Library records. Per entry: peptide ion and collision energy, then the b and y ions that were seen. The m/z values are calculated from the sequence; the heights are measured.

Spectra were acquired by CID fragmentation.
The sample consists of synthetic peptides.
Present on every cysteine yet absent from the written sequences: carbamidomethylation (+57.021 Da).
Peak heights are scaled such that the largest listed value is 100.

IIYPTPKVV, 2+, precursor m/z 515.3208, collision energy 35
(916.550,1) <y8>|(912.555,8) <b8>|(813.487,4) <b7>
(803.466,100) <y7>|(685.392,1) <b6>|(640.403,96) <y6>
(588.339,10) <b5>|(543.350,3) <y5>|(487.292,4) <b4>
(458.779,1) <y8^2>|(456.781,19) <b8^2>|(442.302,15) <y4>
(407.247,1) <b7^2>|(402.237,89) <y7^2>|(390.239,54) <b3>
(345.250,19) <y3>|(320.705,2) <y6^2>|(272.179,1) <y5^2>
(227.175,48) <b2>|(217.155,1) <y2>

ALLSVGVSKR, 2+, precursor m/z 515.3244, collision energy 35
(958.604,1) <y9>|(855.530,3) <b9>|(845.520,30) <y8>
(732.436,70) <y7>|(727.435,4) <b8>|(645.404,31) <y6>
(640.403,2) <b7>|(546.336,100) <y5>|(541.334,2) <b6>
(489.314,13) <y4>|(484.313,7) <b5>|(479.806,9) <y9^2>
(428.269,2) <b9^2>|(423.264,98) <y8^2>|(390.246,18) <y3>
(385.245,9) <b4>|(366.722,37) <y7^2>|(323.206,6) <y6^2>
(303.214,6) <y2>|(298.213,10) <b3>|(273.672,3) <y5^2>
(185.128,15) <b2>|(175.119,7) <y1>

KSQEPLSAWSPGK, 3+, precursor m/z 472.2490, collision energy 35
(942.504,1) <y9>|(845.452,4) <y8>|(841.441,11) <b8>
(770.404,17) <b7>|(732.367,94) <y7>|(683.372,54) <b6>
(645.336,33) <y6>|(643.822,4) <y12^2>|(634.817,12) <b12^2>
(606.306,2) <b11^2>|(600.306,2) <y11^2>|(574.298,100) <y5>
(570.288,29) <b5>|(557.780,15) <b10^2>|(536.277,3) <y10^2>
(514.264,35) <b9^2>|(473.235,4) <b4>|(423.229,3) <y8^2>
(421.224,51) <b8^2>|(388.219,43) <y4>|(385.706,39) <b7^2>
(366.687,83) <y7^2>|(344.193,3) <b3>|(342.190,29) <b6^2>
(323.171,23) <y6^2>|(301.187,13) <y3>|(287.653,14) <y5^2>
(285.648,13) <b5^2>|(237.121,1) <b4^2>|(216.134,3) <b2>
(204.134,1) <y2>|(147.113,3) <y1>

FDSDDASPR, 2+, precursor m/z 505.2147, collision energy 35
(862.354,12) <y8>|(835.310,1) <b8>|(747.327,100) <y7>
(738.258,6) <b7>|(660.295,16) <y6>|(651.226,9) <b6>
(580.189,10) <b5>|(545.268,22) <y5>|(465.162,8) <b4>
(431.680,4) <y8^2>|(430.241,22) <y4>|(374.167,3) <y7^2>
(359.204,26) <y3>|(350.135,6) <b3>|(330.651,1) <y6^2>
(273.138,2) <y5^2>|(272.172,17) <y2>|(263.103,37) <b2>
(215.624,1) <y4^2>|(175.119,2) <y1>

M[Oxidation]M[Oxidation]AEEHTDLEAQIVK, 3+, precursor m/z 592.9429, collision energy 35
(1418.556,1) <b12>|(1290.498,1) <b11>|(1282.664,1) <y11>
(1153.621,1) <y10>|(1090.418,1) <b9>|(1016.562,10) <y9>
(977.334,4) <b8>|(915.515,16) <y8>|(862.307,2) <b7>
(815.858,20) <b14^2>|(815.393,20) <y14^2>|(800.488,21) <y7>
(766.324,14) <b13^2>|(761.259,9) <b6>|(741.875,100) <y13^2>
(709.782,27) <b12^2>|(706.357,49) <y12^2>|(687.404,30) <y6>
(645.753,6) <b11^2>|(641.836,17) <y11^2>|(624.200,7) <b5>
(610.234,10) <b10^2>|(577.314,11) <y10^2>|(558.361,34) <y5>
(545.713,15) <b9^2>|(508.785,5) <y9^2>|(495.158,17) <b4>
(489.171,28) <b8^2>|(487.324,24) <y4>|(458.261,4) <y8^2>
(431.657,12) <b7^2>|(400.747,4) <y7^2>|(381.133,12) <b6^2>
(366.115,4) <b3>|(359.265,8) <y3>|(344.205,1) <y6^2>
(295.078,15) <b2>|(279.684,2) <y5^2>|(246.181,8) <y2>
(244.166,4) <y4^2>|(180.136,1) <y3^2>

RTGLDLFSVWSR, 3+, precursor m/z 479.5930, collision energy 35
(1175.621,1) <b10>|(989.541,1) <b9>|(894.483,1) <y7>
(890.473,5) <b8>|(803.441,13) <b7>|(781.399,7) <y6>
(656.373,31) <b6>|(640.835,1) <y11^2>|(634.331,44) <y5>
(631.830,11) <b11^2>|(590.311,1) <y10^2>|(588.314,19) <b10^2>
(561.801,1) <y9^2>|(547.299,19) <y4>|(543.289,19) <b5>
(505.259,1) <y8^2>|(495.274,27) <b9^2>|(448.230,100) <y3>
(447.745,3) <y7^2>|(445.740,19) <b8^2>|(428.262,3) <b4>
(402.224,55) <b7^2>|(391.203,19) <y6^2>|(328.690,8) <b6^2>
(317.669,16) <y5^2>|(315.178,1) <b3>|(274.153,7) <y4^2>
(272.148,2) <b5^2>|(262.151,14) <y2>|(258.156,1) <b2>
(224.619,1) <y3^2>|(175.119,3) <y1>|(158.092,1) <b3^2>

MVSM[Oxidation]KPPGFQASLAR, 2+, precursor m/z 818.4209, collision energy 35
(1504.794,1) <y14>|(1461.723,1) <b14>|(1390.686,1) <b13>
(1318.694,1) <y12>|(1277.602,1) <b12>|(1190.570,1) <b11>
(1171.658,3) <y11>|(1119.533,1) <b10>|(1043.563,100) <y10>
(991.474,1) <b9>|(946.510,7) <y9>|(849.458,1) <y8>
(844.406,1) <b8>|(792.436,2) <y7>|(787.384,5) <b7>
(752.901,2) <y14^2>|(731.365,1) <b14^2>|(703.366,9) <y13^2>
(690.331,2) <b6>|(659.850,2) <y12^2>|(645.368,2) <y6>
(639.305,1) <b12^2>|(593.279,8) <b5>|(586.333,4) <y11^2>
(560.270,1) <b10^2>|(522.285,5) <y10^2>|(517.309,1) <y5>
(496.241,1) <b9^2>|(465.184,5) <b4>|(446.272,1) <y4>
(425.233,1) <y8^2>|(394.196,1) <b7^2>|(359.240,1) <y3>
(318.148,1) <b3>|(246.156,1) <y2>|(231.116,1) <b2>

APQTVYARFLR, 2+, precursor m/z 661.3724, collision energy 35
(1153.648,6) <y9>|(1147.626,100) <b10>|(1034.542,14) <b9>
(1025.589,19) <y8>|(924.541,11) <y7>|(887.473,23) <b8>
(825.473,29) <y6>|(731.372,3) <b7>|(662.410,1) <y5>
(660.335,1) <b6>|(625.854,84) <y10^2>|(591.373,8) <y4>
(577.327,27) <y9^2>|(574.317,25) <b10^2>|(513.298,19) <y8^2>
(497.272,9) <b5>|(462.774,9) <y7^2>|(444.240,5) <b8^2>
(435.271,28) <y3>|(413.240,4) <y6^2>|(398.203,12) <b4>
(297.156,6) <b3>|(288.203,7) <y2>